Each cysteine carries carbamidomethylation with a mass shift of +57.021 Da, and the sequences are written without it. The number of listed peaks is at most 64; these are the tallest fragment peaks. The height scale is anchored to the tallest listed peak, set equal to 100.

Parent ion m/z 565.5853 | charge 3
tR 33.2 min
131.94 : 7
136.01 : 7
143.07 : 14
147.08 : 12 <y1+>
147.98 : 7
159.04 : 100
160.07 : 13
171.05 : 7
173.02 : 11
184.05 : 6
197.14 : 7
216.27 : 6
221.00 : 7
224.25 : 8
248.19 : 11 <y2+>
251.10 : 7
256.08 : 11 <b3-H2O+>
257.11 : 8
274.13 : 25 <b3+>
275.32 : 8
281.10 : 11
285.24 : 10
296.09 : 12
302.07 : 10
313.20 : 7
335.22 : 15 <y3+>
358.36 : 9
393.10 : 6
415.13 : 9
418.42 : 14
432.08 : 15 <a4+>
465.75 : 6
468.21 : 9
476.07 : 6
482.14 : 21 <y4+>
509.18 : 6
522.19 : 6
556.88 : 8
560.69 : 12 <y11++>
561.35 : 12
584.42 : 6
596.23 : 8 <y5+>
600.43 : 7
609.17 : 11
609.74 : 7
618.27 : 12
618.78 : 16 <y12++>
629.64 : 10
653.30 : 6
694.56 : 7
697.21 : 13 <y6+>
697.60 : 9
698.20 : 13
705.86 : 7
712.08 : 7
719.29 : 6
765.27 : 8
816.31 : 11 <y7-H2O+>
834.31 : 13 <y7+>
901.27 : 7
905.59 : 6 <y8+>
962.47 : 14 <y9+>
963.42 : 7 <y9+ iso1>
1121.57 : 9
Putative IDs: {"TGDWN[Deamidated]GTGAHTNFSTK": "probable, 95%"}
Mods: deamidation on N5 | Calculated mass: 1693.7332 Da | Mass error: +0.5 ppm | Stretches of unproven order: T1-D3, G6-T7

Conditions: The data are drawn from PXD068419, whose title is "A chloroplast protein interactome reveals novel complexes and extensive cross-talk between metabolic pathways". The biological source of the sample is Chlamydomonas reinhardtii. Sample details: material: cells; genotype: expressing Venus-3xFLAG-tagged chloroplast protein; treatment: anti-FLAG affinity purification; medium: TP medium, air bubbling, 150 umol photons m-2 s-1 light; extract: FLAG pull-down eluate, in-gel tryptic digest. Peptides were produced with trypsin as the protease. Instrument of acquisition: Orbitrap Fusion Lumos. Low-resolution MS/MS; allow 0.5 m/z on fragment masses.